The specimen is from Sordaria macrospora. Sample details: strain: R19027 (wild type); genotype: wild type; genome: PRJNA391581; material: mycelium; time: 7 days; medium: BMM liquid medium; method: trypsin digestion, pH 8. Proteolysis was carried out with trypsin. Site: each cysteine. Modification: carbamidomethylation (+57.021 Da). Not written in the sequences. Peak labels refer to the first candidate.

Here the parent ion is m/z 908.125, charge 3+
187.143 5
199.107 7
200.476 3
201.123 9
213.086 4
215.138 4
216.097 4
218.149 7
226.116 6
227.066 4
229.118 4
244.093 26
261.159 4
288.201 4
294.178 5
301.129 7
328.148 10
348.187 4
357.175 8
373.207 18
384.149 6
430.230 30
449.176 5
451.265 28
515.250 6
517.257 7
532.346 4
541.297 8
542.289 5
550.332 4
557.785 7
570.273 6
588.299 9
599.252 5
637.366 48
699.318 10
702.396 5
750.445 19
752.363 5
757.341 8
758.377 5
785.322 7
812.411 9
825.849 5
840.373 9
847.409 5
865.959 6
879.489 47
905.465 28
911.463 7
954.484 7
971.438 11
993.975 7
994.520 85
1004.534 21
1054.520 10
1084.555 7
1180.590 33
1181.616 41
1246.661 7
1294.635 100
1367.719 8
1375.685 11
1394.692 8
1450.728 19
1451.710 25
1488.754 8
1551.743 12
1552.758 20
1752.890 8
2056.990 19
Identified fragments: y2 +IR (288.201), y3 +Y (451.265), y4 +V (550.332), y5 +S (637.366), y6 +I (750.445), y7 +E (879.489), y8 +D (994.520), y9 +W (1180.590), y10 +N (1294.635), y12 +GV (1450.728), b2 +ID (229.118), b3 +Q (357.175), b5 +SA (515.250), b8 +GGQ (757.341), y11-H2O (1375.685), b9-H2O (840.373), b11-H2O (1054.520), a2 (201.123), internal TI-CO (187.143), internal TI (215.138), internal QS (216.097), internal DQ (244.093), internal NW (301.129)
Leading candidate: IDQSAGGQTITVTGVNWDEISVYIR 0.99
Modifications: none | Chemical formula: C119H188N32O41 | Matched intensity: 52% | Backbone bonds with an ion: 14 of 24 | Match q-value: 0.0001 | Source protein: alpha-glucosidase (SMACR_08660, A0A8S8ZKC9) | Taxon: Sordaria macrospora